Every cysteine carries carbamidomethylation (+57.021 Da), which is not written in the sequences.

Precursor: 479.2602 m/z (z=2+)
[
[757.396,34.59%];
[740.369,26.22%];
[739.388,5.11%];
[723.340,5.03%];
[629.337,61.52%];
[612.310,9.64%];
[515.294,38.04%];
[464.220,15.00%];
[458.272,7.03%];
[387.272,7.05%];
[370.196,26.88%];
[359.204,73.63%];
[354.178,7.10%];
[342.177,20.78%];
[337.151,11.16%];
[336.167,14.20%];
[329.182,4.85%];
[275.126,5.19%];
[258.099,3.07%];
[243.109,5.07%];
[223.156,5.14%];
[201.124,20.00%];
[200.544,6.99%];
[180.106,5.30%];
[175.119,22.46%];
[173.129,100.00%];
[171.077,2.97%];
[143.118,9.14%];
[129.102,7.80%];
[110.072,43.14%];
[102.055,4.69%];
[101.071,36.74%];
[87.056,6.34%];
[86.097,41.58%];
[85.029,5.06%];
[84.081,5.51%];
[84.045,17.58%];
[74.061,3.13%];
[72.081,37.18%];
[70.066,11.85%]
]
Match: SLQNGVPSR (secure)
Error: +2.0 ppm
Intensity explained: 78%
Cleavage: one end was not made by the enzyme
Order not shown by the fragments: S1-L2, P7-S8
Labelled peaks:
70.07	imm P
72.08	imm V
84.05	imm Q-NH3
86.10	imm L/I
87.06	imm N
101.07	imm Q
173.13	a2
175.12	y1
201.12	b2
243.11	QN internal
329.18	b3
342.18	y3-NH3
359.20	y3
370.20	y7-H2O^2
458.27	y4
515.29	y5
612.31	y6-NH3
629.34	y6
739.39	y7-H2O
740.37	y7-NH3
757.40	y7

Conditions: The sample derives from Rattus norvegicus. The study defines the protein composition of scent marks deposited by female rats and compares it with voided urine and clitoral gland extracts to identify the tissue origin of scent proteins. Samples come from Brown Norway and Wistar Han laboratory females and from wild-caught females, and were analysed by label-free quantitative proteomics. Experimental condition: method: nanoLC-MS/MS, data-dependent acquisition, label-free. The enzyme used for digestion was trypsin.